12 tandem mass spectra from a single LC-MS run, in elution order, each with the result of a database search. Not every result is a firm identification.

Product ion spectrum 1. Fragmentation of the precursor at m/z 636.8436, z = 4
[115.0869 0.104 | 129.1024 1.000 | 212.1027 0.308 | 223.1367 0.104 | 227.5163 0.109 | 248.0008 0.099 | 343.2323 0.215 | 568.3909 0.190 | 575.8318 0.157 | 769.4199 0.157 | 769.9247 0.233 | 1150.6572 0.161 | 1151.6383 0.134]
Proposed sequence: AKPN(deam)PSPSARGDSKPAAGSAQPKPVK
Assignment confidence: 0.60
Other contenders: anything else, probability 0.40
Marked peaks: y1-H2O 129.1024 | y3 343.2323 | y12^2+ 575.8318 | y16^2+ 769.4199 | y16^2+ 13C 769.9247 | y12 1150.6572

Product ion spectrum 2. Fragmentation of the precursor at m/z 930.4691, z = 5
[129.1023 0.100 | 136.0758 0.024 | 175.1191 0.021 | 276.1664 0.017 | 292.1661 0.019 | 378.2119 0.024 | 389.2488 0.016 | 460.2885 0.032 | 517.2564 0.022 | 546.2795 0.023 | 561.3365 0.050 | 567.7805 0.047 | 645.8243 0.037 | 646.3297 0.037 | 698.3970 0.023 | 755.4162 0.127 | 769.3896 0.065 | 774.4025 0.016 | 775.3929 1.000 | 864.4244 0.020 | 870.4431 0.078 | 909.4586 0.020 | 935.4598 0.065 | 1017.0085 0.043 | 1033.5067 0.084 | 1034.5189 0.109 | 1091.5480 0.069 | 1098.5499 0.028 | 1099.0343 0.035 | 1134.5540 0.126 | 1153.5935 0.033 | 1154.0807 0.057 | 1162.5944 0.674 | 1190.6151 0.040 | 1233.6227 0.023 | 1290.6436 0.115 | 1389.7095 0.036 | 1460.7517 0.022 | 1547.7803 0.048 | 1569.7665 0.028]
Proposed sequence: LFEEKADMIIYVVDNGQSVHFQTIFAAAQM(ox)IGWYDPKVTR picked at isotope +1
Assignment confidence: 0.50
Other contenders: anything else, probability 0.50
Marked peaks: Imm-Y 136.0758 | y1 175.1191 | y2 276.1664 | y6-NH3 698.3970 | y16^2+ 935.4598 | b10 1190.6151 | b24^2+ 1389.7095 | b28^2+ 1569.7665

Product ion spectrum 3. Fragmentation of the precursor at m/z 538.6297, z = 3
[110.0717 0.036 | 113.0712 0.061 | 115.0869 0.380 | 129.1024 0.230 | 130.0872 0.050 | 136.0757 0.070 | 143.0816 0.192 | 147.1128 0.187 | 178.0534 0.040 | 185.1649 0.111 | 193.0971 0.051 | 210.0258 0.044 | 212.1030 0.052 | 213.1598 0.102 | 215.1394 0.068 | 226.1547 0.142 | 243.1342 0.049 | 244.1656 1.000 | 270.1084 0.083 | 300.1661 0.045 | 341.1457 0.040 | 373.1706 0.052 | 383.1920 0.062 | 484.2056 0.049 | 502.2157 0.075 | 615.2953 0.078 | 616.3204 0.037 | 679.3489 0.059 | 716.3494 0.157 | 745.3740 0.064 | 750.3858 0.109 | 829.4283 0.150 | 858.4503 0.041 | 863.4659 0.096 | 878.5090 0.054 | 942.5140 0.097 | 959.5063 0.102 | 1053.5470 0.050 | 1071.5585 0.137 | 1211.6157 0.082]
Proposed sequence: AAR(cit)ELLTLEEKDPK
Assignment confidence: 0.90
Chemical formula: C70H120N18O25 | Precursor error: +0.0 ppm | Backbone bonds with an ion: 7 of 13 | Stretches of unproven order: E4-L6, E9-D12
Marked peaks: a2 115.0869 | y1-H2O 129.1024 | y1-NH3 130.0872 | b2 143.0816 | y1 147.1128 | internal LT 215.1394 | y2-H2O 226.1547 | internal EL 243.1342 | y2 244.1656 | b3 300.1661 | internal EKD 373.1706 | internal EEKD 502.2157 | y6 745.3740 | y7 858.4503 | y8 959.5063

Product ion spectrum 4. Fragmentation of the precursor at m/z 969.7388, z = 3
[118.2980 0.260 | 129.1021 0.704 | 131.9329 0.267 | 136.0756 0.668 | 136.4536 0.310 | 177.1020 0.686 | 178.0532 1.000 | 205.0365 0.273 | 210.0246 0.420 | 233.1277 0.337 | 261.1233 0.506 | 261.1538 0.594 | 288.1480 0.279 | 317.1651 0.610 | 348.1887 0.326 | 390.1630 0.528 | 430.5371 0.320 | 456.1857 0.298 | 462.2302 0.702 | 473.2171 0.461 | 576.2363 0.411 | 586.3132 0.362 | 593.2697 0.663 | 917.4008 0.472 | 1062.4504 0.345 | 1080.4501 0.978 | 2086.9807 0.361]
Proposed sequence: MGGVQLESDYPYEADN(deam)NNC(cam)RMNSNK
Assignment confidence: 0.30
Other contenders: MGGVQLESDYPYEADNN(deam)NC(cam)RMNSNK, probability 0.20; MGGVQLESDYPYEADNNN(deam)C(cam)RMNSNK, probability 0.20; MGGVQLESDYPYEADNNNC(cam)RMN(deam)SNK, probability 0.10; anything else, probability 0.20
Marked peaks (first sequence): y1-H2O 129.1021 | Imm-Y 136.0756 | internal YP-CO 233.1277 | internal YP 261.1233 | y2 261.1538 | internal RM 288.1480 | y3 348.1887 | internal PYE 390.1630 | b5-NH3 456.1857 | y4 462.2302 | b5 473.2171 | y5-NH3 576.2363 | y5 593.2697 | b9 917.4008 | b10-H2O 1062.4504 | b10 1080.4501

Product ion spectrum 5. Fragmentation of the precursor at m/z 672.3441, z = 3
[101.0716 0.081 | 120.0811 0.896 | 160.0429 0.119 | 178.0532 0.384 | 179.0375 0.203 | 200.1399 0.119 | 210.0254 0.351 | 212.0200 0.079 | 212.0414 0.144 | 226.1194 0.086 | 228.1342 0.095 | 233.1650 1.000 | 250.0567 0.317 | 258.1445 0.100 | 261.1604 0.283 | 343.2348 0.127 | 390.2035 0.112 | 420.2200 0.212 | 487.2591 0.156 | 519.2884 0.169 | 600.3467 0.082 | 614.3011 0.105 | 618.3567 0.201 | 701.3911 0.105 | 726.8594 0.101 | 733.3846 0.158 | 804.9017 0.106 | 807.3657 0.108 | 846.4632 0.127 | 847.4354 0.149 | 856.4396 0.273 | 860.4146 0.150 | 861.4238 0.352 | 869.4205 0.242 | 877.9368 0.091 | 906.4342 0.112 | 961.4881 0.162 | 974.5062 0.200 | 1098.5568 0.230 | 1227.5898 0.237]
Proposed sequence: FIELQ(deam)REHDLDVVSGTR
Assignment confidence: 0.90
Chemical formula: C87H139N25O30 | Precursor error: -0.7 ppm | Backbone bonds with an ion: 10 of 16 | Stretches of unproven order: F1-I2, L4-R6, S14-R17
Marked peaks: Imm-F 120.0811 | a2 233.1650 | b2 261.1604 | b3 390.2035 | y4 420.2200 | y5 519.2884 | y6-H2O 600.3467 | y11^2+ 614.3011 | y6 618.3567 | y7 733.3846 | y14-NH3^2+ 804.9017 | y8 846.4632 | b15-H2O^2+ 861.4238 | y15-NH3^2+ 869.4205 | y15^2+ 877.9368 | y9 961.4881 | y10 1098.5568 | y11 1227.5898

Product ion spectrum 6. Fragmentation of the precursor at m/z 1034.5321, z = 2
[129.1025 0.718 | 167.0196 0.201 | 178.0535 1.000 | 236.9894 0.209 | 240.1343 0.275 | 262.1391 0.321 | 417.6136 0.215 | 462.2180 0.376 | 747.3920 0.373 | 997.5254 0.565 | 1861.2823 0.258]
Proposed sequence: VLTEN(deam)EIDRHLTAIAEKD
Assignment confidence: 0.60
Other contenders: anything else, probability 0.40
Marked peaks: y2 262.1391 | y4 462.2180 | y7 747.3920 | y9 997.5254

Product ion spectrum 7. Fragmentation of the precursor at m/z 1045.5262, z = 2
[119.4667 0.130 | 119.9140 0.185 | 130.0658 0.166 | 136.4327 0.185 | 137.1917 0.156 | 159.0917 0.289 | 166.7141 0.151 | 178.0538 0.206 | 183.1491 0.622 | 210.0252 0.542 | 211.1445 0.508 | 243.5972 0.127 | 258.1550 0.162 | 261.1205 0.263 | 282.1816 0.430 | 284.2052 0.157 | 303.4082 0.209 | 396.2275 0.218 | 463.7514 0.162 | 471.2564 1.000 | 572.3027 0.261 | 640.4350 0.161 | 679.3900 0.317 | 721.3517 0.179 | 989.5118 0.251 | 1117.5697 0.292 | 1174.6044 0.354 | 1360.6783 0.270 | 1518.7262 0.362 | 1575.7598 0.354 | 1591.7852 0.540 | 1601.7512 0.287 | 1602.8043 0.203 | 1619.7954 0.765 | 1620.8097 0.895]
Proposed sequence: RTPPAGVFYQGWSATPIANG
Assignment confidence: 0.90
Chemical formula: C96H140N26O27 | Precursor error: -0.1 ppm | Backbone bonds with an ion: 9 of 19 | Stretches of unproven order: R1-T2, P3-V7, F8-Y9, S13-A14, P16-I17, A18-G20
Marked peaks: Imm-W 159.0917 | internal PI-CO 183.1491 | internal PI 211.1445 | b2 258.1550 | y3 261.1205 | internal PIA 282.1816 | y5 471.2564 | y6 572.3027 | b7 679.3900 | b9 989.5118 | b10 1117.5697 | b11 1174.6044 | b12 1360.6783 | b14 1518.7262 | b15 1619.7954 | y16-H2O 1620.8097

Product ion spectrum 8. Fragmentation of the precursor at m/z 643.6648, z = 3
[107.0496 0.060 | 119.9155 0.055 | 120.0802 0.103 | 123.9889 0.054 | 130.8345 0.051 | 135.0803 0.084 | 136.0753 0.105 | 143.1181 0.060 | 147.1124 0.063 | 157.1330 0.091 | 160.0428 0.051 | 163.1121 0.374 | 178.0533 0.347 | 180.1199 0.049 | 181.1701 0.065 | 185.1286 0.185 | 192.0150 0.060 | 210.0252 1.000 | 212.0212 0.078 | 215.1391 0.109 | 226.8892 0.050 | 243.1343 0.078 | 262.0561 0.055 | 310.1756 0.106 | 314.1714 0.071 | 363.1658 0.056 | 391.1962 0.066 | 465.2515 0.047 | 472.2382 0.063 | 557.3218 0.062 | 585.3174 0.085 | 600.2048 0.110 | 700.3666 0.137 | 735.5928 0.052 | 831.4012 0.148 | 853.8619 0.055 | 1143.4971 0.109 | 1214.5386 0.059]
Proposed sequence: IAELTGIAGDRMYN(deam)LYK
Assignment confidence: 0.60
Other contenders: IAELTGIAGDRMYNLYK picked at isotope +1, probability 0.10; anything else, probability 0.30
Marked peaks (first sequence): Imm-Y 136.0753 | y1 147.1124 | a2 157.1330 | b2 185.1286 | y2 310.1756 | b3 314.1714 | b6 585.3174 | y9-NH3 1143.4971 | y10-NH3 1214.5386

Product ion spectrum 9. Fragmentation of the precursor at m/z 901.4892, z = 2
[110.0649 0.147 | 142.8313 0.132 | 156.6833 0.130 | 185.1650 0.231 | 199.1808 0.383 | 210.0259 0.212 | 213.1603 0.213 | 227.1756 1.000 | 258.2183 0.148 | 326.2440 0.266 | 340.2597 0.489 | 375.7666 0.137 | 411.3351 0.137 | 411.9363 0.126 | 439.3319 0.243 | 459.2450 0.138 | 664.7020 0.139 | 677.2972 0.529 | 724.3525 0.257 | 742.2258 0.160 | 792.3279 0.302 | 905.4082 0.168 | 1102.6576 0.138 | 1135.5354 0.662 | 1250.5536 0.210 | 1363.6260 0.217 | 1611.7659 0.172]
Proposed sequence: LLIVLDPAQDHQPITE
Assignment confidence: 0.90
Chemical formula: C81H132N20O26 | Precursor error: +0.9 ppm | Backbone bonds with an ion: 7 of 15 | Stretches of unproven order: P7-D10, H11-Q12, P13-E16
Marked peaks: internal IV-CO 185.1650 | a2 199.1808 | internal IV 213.1603 | b2 227.1756 | internal LIV 326.2440 | b3 340.2597 | a4 411.3351 | b4 439.3319 | y4 459.2450 | internal PAQDHQ 677.2972 | y6 724.3525 | y10 1135.5354 | y11 1250.5536 | y12 1363.6260

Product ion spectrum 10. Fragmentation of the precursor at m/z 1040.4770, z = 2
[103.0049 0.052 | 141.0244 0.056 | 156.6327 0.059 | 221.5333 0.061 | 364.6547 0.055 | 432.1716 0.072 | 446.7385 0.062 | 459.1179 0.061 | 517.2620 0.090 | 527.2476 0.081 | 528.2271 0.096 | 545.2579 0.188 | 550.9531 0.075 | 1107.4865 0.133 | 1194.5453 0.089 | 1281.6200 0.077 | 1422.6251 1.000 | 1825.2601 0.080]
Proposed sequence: TTDNLLPMSPEEFDEVSR
Assignment confidence: 0.90
Chemical formula: C88H138N22O34S | Precursor error: -3.5 ppm | Backbone bonds with an ion: 5 of 17 | Protein: Signal transducer and activator of transcription 1-alpha/beta (STAT1, P42224) | Location: 719-736 | Stretches of unproven order: T1-N4, P7-M8, P10-R18
Marked peaks: b4 432.1716 | a5 517.2620 | b5-H2O 527.2476 | b5-NH3 528.2271 | b5 545.2579 | y9 1107.4865 | y10 1194.5453 | y12 1422.6251

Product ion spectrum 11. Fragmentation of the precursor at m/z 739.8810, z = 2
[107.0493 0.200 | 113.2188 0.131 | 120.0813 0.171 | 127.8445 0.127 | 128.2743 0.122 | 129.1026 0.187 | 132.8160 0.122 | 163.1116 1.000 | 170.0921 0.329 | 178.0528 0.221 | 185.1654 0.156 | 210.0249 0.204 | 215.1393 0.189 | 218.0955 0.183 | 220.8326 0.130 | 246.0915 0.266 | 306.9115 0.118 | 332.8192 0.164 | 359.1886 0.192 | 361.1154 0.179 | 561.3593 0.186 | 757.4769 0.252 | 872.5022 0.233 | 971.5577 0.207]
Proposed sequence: NMDFVDPVSITLK
Assignment confidence: 0.90
Chemical formula: C66H107N15O21S | Precursor error: -0.8 ppm | Backbone bonds with an ion: 5 of 12 | Stretches of unproven order: N1-M2, F4-V5, P7-V8, S9-K13
Marked peaks: Imm-F 120.0813 | y1-H2O 129.1026 | a2 218.0955 | b2 246.0915 | b3 361.1154 | y5 561.3593 | y7 757.4769 | y8 872.5022

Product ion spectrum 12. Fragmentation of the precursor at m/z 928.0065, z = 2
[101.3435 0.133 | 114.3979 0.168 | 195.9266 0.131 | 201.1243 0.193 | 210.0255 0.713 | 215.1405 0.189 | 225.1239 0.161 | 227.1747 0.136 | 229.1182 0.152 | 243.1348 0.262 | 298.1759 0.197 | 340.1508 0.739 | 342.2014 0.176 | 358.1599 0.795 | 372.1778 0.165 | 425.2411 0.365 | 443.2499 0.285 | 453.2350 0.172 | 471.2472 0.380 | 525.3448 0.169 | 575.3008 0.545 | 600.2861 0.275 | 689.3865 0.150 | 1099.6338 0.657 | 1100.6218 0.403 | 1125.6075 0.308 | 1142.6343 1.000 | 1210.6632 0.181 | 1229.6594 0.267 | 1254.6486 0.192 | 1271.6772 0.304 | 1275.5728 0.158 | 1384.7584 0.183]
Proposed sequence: ELDILEPTVIR(cit)GEELK
Assignment confidence: 0.40
Other contenders: anything else, probability 0.60
Marked peaks: internal TV 201.1243 | a2 215.1405 | b2-H2O 225.1239 | internal IL 227.1747 | internal LD 229.1182 | b2 243.1348 | internal PTV 298.1759 | b3-H2O 340.1508 | internal LDI 342.2014 | b3 358.1599 | internal EEL 372.1778 | a4 443.2499 | b4-H2O 453.2350 | b4 471.2472 | y5 575.3008 | y10-NH3 1125.6075 | y10 1142.6343 | y11-NH3 1254.6486 | y11 1271.6772 | y12 1384.7584

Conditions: Proteolytic enzyme: trypsin. Data were collected with HCD fragmentation on Q Exactive.